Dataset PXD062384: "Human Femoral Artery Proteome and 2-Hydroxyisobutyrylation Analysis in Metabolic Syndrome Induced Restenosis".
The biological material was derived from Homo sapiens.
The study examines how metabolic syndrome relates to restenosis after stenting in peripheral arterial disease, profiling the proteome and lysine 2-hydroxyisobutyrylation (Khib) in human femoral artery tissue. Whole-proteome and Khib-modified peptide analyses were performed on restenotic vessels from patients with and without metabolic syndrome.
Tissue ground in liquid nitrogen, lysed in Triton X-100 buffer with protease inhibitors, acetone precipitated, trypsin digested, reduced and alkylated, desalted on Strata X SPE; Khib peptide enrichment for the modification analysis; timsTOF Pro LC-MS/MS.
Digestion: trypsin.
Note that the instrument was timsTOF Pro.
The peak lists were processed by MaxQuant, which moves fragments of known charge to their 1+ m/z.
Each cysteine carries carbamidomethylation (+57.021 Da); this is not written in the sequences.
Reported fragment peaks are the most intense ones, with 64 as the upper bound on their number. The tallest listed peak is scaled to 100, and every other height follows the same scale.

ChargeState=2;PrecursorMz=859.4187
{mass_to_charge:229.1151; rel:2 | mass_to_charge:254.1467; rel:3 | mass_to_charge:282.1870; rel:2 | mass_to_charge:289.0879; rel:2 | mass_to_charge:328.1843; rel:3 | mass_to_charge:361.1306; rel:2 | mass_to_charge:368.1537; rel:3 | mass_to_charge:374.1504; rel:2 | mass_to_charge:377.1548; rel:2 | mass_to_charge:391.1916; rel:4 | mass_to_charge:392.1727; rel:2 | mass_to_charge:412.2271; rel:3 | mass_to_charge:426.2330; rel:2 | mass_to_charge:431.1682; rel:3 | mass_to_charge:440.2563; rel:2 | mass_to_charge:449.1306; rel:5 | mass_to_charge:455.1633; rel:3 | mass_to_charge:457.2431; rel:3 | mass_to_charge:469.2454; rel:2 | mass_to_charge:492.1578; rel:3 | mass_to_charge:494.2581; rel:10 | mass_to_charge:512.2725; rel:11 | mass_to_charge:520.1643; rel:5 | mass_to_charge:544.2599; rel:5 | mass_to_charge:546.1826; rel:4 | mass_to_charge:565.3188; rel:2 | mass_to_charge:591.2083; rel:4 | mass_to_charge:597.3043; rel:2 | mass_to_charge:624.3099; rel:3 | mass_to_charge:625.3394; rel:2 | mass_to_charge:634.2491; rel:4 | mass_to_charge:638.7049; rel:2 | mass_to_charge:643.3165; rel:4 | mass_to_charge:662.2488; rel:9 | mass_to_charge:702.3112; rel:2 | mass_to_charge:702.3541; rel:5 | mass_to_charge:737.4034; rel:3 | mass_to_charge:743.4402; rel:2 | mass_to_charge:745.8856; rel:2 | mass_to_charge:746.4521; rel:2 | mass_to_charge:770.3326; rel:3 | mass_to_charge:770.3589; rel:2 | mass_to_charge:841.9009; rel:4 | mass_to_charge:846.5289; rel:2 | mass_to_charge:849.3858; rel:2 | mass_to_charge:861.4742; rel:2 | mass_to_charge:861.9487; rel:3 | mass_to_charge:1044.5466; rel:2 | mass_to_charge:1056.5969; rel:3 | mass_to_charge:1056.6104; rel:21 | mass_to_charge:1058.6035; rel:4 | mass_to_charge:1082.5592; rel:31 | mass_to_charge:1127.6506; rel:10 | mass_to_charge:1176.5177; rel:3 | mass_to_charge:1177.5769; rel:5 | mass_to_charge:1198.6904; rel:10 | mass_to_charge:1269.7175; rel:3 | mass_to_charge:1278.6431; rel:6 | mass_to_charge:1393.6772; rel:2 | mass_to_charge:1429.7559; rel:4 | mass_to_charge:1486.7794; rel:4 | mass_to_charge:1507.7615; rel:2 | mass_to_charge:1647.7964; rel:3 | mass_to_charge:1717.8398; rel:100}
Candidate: ACGCAAAPDVKELLSR, probability 0.90
Mods: only the fixed ones
Calculated monoisotopic mass: 1716.8287 Da
Mass error: -3.4 ppm
Bond coverage: 6 of 15
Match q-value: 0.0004
Protein match: Tenascin (TNC, P24821)
Position in protein: 110-125
Neutral mass: 1716.823 Da
Interpreted peaks: internal CAAA (374.1504); internal PDVK (440.2563); b4 (449.1306); b5 (520.1643); b6 (591.2083); a7 (634.2491); b7 (662.2488); y9 (1056.6104); y10 (1127.6506); y11 (1198.6904); y12 (1269.7175); y13 (1429.7559); y14 (1486.7794); parent (1717.8398)